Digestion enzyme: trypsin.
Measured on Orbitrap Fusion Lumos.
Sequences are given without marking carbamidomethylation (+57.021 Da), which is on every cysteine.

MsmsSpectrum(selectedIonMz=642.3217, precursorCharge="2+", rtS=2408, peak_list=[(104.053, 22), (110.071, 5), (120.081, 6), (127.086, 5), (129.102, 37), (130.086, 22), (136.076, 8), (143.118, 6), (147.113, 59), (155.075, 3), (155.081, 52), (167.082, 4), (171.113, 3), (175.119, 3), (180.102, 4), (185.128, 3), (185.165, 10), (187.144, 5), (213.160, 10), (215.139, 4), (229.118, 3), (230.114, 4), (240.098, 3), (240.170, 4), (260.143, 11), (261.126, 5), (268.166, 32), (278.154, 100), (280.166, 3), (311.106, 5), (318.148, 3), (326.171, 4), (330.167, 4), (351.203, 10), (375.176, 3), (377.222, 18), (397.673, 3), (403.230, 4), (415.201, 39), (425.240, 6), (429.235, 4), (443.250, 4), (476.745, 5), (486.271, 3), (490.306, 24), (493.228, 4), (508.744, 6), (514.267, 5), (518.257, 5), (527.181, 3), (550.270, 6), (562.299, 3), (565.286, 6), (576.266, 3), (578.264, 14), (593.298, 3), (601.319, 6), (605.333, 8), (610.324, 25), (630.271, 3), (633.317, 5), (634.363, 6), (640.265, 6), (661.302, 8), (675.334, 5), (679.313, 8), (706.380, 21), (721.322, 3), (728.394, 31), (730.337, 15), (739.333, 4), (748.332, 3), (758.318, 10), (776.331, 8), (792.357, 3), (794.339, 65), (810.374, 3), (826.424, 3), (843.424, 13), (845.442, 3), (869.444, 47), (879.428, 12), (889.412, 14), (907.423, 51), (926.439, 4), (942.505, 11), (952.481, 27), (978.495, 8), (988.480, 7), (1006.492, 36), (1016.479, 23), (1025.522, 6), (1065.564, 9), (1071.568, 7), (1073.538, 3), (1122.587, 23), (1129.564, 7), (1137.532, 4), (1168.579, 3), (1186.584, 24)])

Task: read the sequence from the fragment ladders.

The precursor sits at m/z 642.3217 with charge 2+, so the neutral mass is 1282.629 Da.

The y-ion series, read from the C-terminus, with a start of 19.018 (water plus a proton):
y1 147.113: +128.095 = K
y2 278.154: +131.041 = M
y3 377.222: +99.068 = V
y4 490.306: +113.084 = L/I
y5 605.333: +115.027 = D
y6 706.380: +101.047 = T
y7 869.444: +163.064 = Y
y8 1016.479: +147.035 = M(+15.99)
y9 1129.564: +113.085 = L/I
y10 1186.584: +57.020 = G
Intact peptide (MH+) less the final y ion: 97.05 = P

The b ions, taken from the N-terminus, build up from a proton (1.007):
b2 155.081: +154.074 = maybe G + P; order not shown
b3 268.166: +113.085 = L/I
b4 415.201: +147.035 = M(+15.99)
b5 578.264: +163.063 = Y
b6 679.313: +101.049 = T
b7 794.339: +115.026 = D
b8 907.423: +113.084 = L/I
b9 1006.492: +99.069 = V
b10 1137.532: +131.040 = M
The gap from the last b ion to the whole peptide (MH+, less water) is 128.09, which corresponds to K

matched_peptide = PGLM(ox)YTDLVMK; calculated_mass = 1282.630 Da. The mass differences alone cannot distinguish L from I.

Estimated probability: 0.99
Peak labels:
  104.053 imm M
  127.086 a_2
  129.102 y_1-H2O
  130.086 y_1-NH3
  136.076 imm Y
  143.118 int. GL-CO
  147.113 y_1
  155.081 b_2
  171.113 int. GL
  185.165 int. LV-CO
  213.160 int. LV
  229.118 int. DL
  240.170 a_3
  260.143 y_2-H2O
  261.126 y_2-NH3
  268.166 b_3
  278.154 y_2
  311.106 int. M(ox)Y
  318.148 int. GLM(ox)
  330.167 int. TDL
  351.203 b_4-CH4SO
  377.222 y_3
  415.201 b_4
  429.235 int. TDLV
  476.745 y_8-CH4SO^2+
  490.306 y_4
  493.228 int. YTDL
  508.744 y_8^2+
  514.267 b_5-CH4SO
  527.181 int. M(ox)YTD
  550.270 a_5
  565.286 y_9^2+
  578.264 b_5
  605.333 y_5
  610.324 precursor-CH4SO^2+
  633.317 precursor-H2O^2+
  661.302 b_6-H2O
  679.313 b_6
  706.380 y_6
  730.337 b_7-CH4SO
  776.331 b_7-H2O
  794.339 b_7
  843.424 b_8-CH4SO
  869.444 y_7
  879.428 a_8
  889.412 b_8-H2O
  907.423 b_8
  952.481 y_8-CH4SO
  978.495 a_9
  988.480 b_9-H2O
  1006.492 b_9
  1016.479 y_8
  1065.564 y_9-CH4SO
  1073.538 b_10-CH4SO
  1122.587 y_10-CH4SO
  1129.564 y_9
  1137.532 b_10
  1168.579 y_10-H2O
  1186.584 y_10